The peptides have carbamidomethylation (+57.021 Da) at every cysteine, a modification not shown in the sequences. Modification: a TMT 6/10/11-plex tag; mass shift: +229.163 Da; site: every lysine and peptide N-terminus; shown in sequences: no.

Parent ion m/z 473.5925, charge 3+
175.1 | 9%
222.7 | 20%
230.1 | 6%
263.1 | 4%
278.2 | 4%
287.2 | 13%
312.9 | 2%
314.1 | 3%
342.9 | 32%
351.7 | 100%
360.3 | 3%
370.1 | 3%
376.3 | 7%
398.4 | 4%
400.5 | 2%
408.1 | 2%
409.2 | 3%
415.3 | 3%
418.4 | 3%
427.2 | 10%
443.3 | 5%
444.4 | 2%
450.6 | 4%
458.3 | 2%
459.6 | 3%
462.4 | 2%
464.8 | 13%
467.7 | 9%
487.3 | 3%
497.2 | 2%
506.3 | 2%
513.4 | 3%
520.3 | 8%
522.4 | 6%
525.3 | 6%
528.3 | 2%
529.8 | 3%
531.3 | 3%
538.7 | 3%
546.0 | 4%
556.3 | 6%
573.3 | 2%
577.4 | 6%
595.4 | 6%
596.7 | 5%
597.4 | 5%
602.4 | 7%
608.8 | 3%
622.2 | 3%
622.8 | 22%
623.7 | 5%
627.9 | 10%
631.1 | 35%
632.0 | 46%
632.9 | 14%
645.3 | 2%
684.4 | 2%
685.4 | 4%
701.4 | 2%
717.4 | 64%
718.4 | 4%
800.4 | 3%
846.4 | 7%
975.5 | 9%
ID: LQMDEELRR, probability 99%
PTMs: only the fixed ones
Theoretical neutral mass: 1417.7550 Da
Precursor mass error: +0.4 ppm
Bond coverage: 5 of 8
From protein: Genetic suppressor element 1 (GSE1, Q14687)
Taxon: Homo sapiens
Observed mass: 1417.756 Da
Annotation: y1 175.1 | y3^2 222.7 | y4^2 287.2 | y5-18^2 342.9 | y5^2 351.7 | y6^2 409.2 | y3-17 427.2 | a2 443.3 | prec-18^3 467.7 | y4 573.3 | b3 602.4 | b8^2 622.8 | b4 717.4 | b4 M+1 718.4 | b5 846.4 | b6 975.5

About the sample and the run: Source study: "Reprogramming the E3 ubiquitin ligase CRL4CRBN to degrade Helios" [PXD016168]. The biological material was derived from Homo sapiens. Conditions of this sample: run type: fraction series; strain: Jurkat; material: cells; health: T-cell acute lymphoblastic leukemia cell line; time: 4 hours; tmt channels: vehicle (DMSO) x3, ALV1 1 µM, ALV2 1 µM; fraction: 7. Protease: trypsin. Instrument: Orbitrap Fusion Lumos; fragmentation: CID. The fragment scans are low resolution (about ±0.5 m/z).